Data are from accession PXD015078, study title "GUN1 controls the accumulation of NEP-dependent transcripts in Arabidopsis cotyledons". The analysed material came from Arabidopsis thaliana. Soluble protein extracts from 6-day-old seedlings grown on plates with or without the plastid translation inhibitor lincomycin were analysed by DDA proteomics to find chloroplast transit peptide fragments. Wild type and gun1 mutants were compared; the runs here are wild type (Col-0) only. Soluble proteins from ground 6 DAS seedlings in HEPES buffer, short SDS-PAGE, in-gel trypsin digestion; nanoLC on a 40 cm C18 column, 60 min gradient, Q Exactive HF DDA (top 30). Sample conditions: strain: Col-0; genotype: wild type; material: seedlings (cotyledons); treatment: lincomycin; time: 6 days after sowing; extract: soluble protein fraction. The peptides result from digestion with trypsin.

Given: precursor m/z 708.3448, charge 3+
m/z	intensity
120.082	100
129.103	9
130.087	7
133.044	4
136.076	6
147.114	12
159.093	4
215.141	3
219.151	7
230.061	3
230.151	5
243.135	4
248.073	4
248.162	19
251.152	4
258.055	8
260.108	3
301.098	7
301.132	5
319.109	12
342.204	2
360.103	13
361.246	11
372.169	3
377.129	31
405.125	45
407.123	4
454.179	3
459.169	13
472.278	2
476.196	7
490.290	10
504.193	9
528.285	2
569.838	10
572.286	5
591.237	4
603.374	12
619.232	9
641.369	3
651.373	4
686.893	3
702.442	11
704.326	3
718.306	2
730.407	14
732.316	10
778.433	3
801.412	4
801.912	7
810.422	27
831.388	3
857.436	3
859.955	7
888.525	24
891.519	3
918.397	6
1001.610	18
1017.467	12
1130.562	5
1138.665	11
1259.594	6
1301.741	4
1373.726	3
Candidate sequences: {"C[+57.0215]N[-17.0265]FVC[+57.0215]SAYHLWVIELTK": "likely"}
Measured neutral mass: 2122.013 Da
Fragment annotation: 120.082 immonium F; 129.103 y_1-H2O+; 130.087 y_1-NH3+; 133.044 a_1+; 136.076 immonium Y; 147.114 y_1+; 159.093 immonium W; 215.141 internal-LT; 230.061 a_2+; 230.151 y_2-H2O+; 243.135 internal-IE; 248.073 internal-C[+57.0215]S; 248.162 y_2+; 251.152 internal-HL; 258.055 b_2+; 260.108 internal-VC[+57.0215]; 301.098 internal-C[+57.0215]SA-H2O; 301.132 internal-YH; 319.109 internal-C[+57.0215]SA; 342.204 internal-VIE; 361.246 y_3+; 372.169 internal-AYH; 377.129 a_3+; 405.125 b_3+; 472.278 y_4-H2O+; 476.196 a_4+; 490.290 y_4+; 504.193 b_4+; 528.285 internal-WVIE; 569.838 y_9++; 603.374 y_5+; 651.373 y_10++; 686.893 y_11++; 702.442 y_6+; 730.407 y_12++; 801.412 y_13-H2O++; 801.912 y_13-NH3++; 810.422 y_13++; 859.955 y_14++; 888.525 y_7+; 1001.610 y_8+; 1138.665 y_9+; 1301.741 y_10+